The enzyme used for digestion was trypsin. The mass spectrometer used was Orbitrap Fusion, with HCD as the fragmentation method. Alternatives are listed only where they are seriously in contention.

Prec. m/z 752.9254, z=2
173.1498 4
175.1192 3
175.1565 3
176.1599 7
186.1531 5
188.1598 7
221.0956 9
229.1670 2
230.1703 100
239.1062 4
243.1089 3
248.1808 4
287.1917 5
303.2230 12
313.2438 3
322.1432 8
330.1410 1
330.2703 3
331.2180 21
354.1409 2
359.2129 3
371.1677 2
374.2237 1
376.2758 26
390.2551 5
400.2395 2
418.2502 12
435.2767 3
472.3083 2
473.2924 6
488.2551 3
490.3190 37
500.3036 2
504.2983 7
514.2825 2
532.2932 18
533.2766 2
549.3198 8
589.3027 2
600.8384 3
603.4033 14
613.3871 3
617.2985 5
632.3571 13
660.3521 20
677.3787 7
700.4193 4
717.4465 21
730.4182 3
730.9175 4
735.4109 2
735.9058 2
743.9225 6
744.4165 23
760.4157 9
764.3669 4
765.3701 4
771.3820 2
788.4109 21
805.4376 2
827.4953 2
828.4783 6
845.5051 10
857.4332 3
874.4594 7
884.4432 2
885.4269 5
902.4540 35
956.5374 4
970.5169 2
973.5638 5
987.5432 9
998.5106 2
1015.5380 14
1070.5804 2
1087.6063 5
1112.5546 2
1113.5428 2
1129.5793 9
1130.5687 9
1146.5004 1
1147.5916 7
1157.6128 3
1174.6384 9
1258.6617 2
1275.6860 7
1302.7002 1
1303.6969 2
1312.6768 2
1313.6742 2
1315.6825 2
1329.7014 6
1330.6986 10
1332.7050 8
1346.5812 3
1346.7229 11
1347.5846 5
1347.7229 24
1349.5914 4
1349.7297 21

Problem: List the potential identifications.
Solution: (tmt)-TSNQQNINK(tmt), near certain

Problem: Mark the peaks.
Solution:
230.1703: intact tag
490.3190: y2
902.4540: b6
376.2758: y1
744.4165: prec-NH3^2+
717.4465: y4
331.2180: b1
788.4109: b5
660.3521: b4
532.2932: b3
603.4033: y3
1015.5380: b7
632.3571: a4
303.2230: a1
418.2502: b2
845.5051: y5
760.4157: a5
1129.5793: b8
1174.6384: y8
987.5432: a7
874.4594: a6
504.2983: a3
828.4783: y5-NH3
743.9225: prec-H2O^2+
473.2924: y2-NH3
973.5638: y6
885.4269: b6-NH3
390.2551: a2
1087.6063: y7
956.5374: y6-NH3
700.4193: y4-NH3
243.1089: internal NQ
1157.6128: y8-NH3
1112.5546: b8-NH3
1070.5804: y7-NH3
400.2395: b2-H2O
998.5106: b7-NH3
514.2825: b3-H2O
771.3820: b5-NH3
884.4432: b6-H2O
371.1677: internal NQQ
472.3083: y2-H2O
330.1410: internal SNQ

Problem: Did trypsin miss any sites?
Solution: No missed sites.